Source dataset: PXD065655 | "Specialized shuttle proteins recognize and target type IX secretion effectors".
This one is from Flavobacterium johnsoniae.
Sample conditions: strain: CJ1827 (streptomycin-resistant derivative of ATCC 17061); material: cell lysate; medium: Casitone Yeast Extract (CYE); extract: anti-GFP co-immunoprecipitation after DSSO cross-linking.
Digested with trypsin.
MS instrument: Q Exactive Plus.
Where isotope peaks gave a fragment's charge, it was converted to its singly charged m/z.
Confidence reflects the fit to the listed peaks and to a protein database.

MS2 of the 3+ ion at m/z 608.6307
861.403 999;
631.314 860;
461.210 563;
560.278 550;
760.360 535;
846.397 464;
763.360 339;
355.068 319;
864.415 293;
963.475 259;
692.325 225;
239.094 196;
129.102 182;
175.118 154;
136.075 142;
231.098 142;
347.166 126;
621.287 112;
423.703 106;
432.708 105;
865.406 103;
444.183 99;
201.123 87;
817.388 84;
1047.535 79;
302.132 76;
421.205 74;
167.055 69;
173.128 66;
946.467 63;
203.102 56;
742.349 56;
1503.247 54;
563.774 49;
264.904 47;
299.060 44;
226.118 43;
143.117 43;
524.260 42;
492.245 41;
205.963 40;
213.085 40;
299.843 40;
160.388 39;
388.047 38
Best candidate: KYEAEAATVTEAVNGDR 99%
Modifications: none
Chemical formula: C76H122N22O30
Calculated monoisotopic mass: 1822.8697 Da
Precursor error: +0.3 ppm
Intensity explained: 81%
Bonds covered: 13 of 16
Measured neutral mass: 1822.870 Da
Marked peaks:
136.075,imm Y
173.128,internal TV-CO
175.118,y1
201.123,internal TV
203.102,internal TE-CO
213.085,internal TE-H2O
231.098,internal TE
302.132,internal TEA
347.166,y3
421.205,b3
423.703,b8-H2O++
432.708,b8++
444.183,y4-NH3
461.210,y4
492.245,b4
560.278,y5
621.287,b5
631.314,y6
692.325,b6
742.349,y7-H2O
760.360,y7
763.360,b7
846.397,b8-H2O
861.403,y8
864.415,b8
963.475,b9